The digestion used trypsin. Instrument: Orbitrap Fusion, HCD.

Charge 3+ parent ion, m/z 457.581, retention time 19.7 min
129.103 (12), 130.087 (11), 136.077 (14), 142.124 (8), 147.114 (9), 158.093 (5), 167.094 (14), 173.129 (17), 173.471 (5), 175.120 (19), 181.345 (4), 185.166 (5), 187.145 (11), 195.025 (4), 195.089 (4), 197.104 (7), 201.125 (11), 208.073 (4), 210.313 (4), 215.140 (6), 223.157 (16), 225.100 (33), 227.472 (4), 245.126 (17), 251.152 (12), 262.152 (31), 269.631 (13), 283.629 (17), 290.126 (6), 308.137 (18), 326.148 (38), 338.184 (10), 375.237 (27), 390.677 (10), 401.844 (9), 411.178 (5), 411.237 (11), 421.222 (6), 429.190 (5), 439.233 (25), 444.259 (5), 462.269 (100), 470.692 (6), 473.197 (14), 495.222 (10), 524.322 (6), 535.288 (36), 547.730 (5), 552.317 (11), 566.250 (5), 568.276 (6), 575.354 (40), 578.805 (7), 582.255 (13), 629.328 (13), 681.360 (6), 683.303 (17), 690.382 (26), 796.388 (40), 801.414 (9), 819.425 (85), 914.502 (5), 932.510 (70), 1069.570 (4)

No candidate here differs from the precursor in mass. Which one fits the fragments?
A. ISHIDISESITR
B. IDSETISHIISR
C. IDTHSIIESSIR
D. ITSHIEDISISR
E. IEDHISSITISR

It is D, ITSHIEDISISR.

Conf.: confident, 99%
Fragment annotation: 158.09 [y1-NH3], 173.13 [internal-IS-CO], 175.12 [y1], 187.15 [a2], 197.10 [internal-SH-CO], 201.13 [internal-IS], 215.14 [b2], 223.16 [internal-HI-CO], 225.10 [internal-SH], 245.13 [y2-NH3], 251.15 [internal-HI], 262.15 [y2], 308.14 [internal-TSH-H2O], 326.15 [internal-TSH], 338.18 [internal-SHI], 375.24 [y3], 411.24 [a4], 421.22 [b4-H2O], 439.23 [b4], 444.26 [y4-H2O], 462.27 [y4], 495.22 [internal-HIED], 524.32 [a5], 535.29 [y9(2+)], 552.32 [b5], 575.35 [y5], 578.81 [y10(2+)], 629.33 [y11(2+)], 681.36 [b6], 690.38 [y6], 796.39 [b7], 801.41 [y7-H2O], 819.43 [y7], 914.50 [y8-H2O], 932.51 [y8], 1069.57 [y9]